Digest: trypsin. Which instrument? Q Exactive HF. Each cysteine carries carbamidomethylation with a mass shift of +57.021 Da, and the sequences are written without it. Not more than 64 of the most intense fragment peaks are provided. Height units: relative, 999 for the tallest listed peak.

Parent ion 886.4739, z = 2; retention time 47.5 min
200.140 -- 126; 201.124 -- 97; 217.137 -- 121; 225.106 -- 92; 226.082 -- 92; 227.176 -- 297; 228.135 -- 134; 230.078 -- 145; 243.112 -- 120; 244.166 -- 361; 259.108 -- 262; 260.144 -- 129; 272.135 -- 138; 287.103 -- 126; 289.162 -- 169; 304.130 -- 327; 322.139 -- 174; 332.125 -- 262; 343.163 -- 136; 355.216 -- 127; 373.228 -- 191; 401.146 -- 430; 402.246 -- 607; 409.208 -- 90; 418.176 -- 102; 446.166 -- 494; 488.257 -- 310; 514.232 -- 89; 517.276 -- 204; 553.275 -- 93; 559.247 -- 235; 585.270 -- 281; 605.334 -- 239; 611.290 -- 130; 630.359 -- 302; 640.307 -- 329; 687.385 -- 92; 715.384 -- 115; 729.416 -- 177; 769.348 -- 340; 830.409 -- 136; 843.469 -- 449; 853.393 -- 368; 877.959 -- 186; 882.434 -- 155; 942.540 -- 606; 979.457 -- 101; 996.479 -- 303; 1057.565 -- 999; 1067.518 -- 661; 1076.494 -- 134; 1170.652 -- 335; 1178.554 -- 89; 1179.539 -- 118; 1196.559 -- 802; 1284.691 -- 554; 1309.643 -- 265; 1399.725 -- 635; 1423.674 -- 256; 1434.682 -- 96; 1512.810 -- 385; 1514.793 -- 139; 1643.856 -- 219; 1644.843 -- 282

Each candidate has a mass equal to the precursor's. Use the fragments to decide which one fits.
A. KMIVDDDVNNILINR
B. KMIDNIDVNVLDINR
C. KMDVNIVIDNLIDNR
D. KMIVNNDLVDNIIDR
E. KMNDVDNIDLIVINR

The answer is KMIDNIDVNVLDINR, option B. b and y ions matched to peaks: 7 for A, 17 for B, 6 for C, 6 for D and 5 for E.

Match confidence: almost certain, 99%
Assignments: 1057.565 is y9; 1399.725 is y12; 402.246 is y3; 942.540 is y8; 1284.691 is y11; 843.469 is y7; 1512.810 is y13; 1170.652 is y10; 488.257 is b4; 630.359 is y5; 585.270 is b5-NH3; 1643.856 is y14; 517.276 is y4; 373.228 is b3; 877.959 is precursor-NH3++; 289.162 is y2; 230.078 is internal-DN; 272.135 is y2-NH3; 343.163 is internal-IDN; 830.409 is b7; 228.135 is internal-NI; 260.144 is b2; 355.216 is b3-H2O; 200.140 is internal-NI-CO; 715.384 is b6; 687.385 is a6